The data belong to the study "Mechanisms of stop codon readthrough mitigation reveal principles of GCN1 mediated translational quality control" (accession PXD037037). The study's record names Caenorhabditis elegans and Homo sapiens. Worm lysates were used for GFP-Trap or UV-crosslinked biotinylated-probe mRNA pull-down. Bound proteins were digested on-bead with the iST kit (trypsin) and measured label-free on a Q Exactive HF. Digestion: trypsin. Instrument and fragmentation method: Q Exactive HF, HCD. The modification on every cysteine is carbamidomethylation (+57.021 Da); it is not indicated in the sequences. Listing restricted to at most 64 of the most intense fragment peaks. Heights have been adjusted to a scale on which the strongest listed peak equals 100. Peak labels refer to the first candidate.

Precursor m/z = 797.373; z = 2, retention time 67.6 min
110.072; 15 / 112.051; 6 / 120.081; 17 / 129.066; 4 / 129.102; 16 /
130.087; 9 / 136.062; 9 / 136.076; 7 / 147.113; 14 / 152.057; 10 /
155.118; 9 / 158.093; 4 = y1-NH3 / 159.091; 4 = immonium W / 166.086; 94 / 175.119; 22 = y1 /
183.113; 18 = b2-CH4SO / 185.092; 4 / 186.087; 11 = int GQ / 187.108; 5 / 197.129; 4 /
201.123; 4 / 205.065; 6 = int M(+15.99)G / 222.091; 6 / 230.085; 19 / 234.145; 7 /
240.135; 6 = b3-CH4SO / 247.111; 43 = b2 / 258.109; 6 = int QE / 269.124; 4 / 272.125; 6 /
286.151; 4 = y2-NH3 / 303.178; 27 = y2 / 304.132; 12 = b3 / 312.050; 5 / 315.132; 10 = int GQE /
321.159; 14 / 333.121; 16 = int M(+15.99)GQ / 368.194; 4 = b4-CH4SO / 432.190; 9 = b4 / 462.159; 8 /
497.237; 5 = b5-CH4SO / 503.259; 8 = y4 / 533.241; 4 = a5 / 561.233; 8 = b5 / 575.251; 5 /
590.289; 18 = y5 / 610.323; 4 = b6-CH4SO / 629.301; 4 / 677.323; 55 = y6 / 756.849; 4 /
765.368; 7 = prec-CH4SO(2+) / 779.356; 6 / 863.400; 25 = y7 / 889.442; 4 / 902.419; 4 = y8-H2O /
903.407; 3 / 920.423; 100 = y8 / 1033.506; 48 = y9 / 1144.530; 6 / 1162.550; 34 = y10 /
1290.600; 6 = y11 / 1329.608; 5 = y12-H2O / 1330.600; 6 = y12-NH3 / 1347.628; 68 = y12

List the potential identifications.
VM(+15.99)GQELGWSSAEQR (confident, 99%)

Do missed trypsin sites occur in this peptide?
Missed cleavages: none.

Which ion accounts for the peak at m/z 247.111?
Peak m/z 247.111 -> b2: the first 2 residues (VM), charge 1+.